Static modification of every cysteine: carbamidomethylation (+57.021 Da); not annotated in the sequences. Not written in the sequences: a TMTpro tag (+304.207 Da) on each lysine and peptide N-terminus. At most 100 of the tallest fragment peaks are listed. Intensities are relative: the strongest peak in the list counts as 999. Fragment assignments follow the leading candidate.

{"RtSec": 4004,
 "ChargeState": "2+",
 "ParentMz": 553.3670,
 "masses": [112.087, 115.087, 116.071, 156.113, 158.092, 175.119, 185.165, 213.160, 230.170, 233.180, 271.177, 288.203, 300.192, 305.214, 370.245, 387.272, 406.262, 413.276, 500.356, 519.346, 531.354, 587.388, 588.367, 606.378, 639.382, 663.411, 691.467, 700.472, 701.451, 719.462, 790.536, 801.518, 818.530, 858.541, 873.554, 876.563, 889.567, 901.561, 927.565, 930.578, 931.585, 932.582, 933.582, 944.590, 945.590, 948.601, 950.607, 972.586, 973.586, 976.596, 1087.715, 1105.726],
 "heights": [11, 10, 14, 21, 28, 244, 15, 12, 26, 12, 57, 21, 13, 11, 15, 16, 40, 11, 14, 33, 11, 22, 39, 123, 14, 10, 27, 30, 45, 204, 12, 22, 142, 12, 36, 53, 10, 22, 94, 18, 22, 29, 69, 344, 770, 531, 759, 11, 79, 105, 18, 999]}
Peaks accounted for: 175.119 = y1 +R, 288.203 = y2 +I, 387.272 = y3 +V, 500.356 = y4 +L, 587.388 = y5 +S, 700.472 = y6 +I, 406.262 = b1 +T, 519.346 = b2 +I, 606.378 = b3 +S, 719.462 = b4 +L, 818.530 = b5 +V, 158.092 = y1-NH3, 271.177 = y2-NH3, 370.245 = y3-NH3, 588.367 = b3-H2O, 701.451 = b4-H2O, 691.467 = a4, 790.536 = a5, 1105.726 = precursor, 300.192 = int SLV, 413.276 = int ISLV, 112.087 = imm(R-NH3), 305.214 = whole tag
Best hit: TISLVIR [99%]
Formula: C44[13C]7H93N11[15N]2O13; Calculated mass: 1104.7191 Da; Precursor error: +0.3 ppm; Matched intensity: 41%; Bonds covered: 6 of 6; Residues the ladder does not order: none

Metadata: The sample was taken from Rattus norvegicus. Recorded for this sample: material: hippocampus; time: young adult (8 weeks old at start); tmt mix: ethanol gavage and water gavage rats; fraction: 16. The peptides come from proteins digested with trypsin. Spectra from Q Exactive HF.